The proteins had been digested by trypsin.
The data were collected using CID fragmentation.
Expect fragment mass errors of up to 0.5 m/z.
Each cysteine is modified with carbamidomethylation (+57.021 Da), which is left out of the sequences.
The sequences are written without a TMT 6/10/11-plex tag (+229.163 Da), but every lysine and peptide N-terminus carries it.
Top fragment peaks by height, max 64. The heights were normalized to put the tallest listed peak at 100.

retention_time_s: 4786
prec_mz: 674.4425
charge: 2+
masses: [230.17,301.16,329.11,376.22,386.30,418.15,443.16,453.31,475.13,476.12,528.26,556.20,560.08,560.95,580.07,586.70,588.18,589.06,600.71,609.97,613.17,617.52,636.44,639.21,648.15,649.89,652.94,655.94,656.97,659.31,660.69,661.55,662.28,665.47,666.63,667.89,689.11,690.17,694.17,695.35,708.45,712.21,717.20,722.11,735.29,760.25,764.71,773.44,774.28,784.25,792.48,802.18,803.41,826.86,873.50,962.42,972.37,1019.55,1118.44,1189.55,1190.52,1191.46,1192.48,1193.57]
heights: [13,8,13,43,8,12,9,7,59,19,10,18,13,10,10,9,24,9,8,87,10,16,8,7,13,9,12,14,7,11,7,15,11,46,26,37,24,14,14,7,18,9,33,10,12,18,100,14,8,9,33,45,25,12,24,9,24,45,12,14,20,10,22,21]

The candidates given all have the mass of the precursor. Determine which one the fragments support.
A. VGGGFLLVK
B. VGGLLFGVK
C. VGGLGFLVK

Choice C, VGGLGFLVK. b and y ions with a match: 12 for A, 12 for B and 16 for C.

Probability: 99%
Assigned peaks: 475.13 y2, 665.47 prec-H2O²⁺, 1019.55 y8, 376.22 y1, 792.48 y5, 588.18 y3, 972.37 b8, 873.50 b7, 476.12 y2 iso1, 556.20 b4, 760.25 b6, 329.11 b1, 735.29 y4, 613.17 b5, 962.42 y7, 443.16 b3, 589.06 y3 iso1, 301.16 a1, 386.30 b2, 453.31 y6²⁺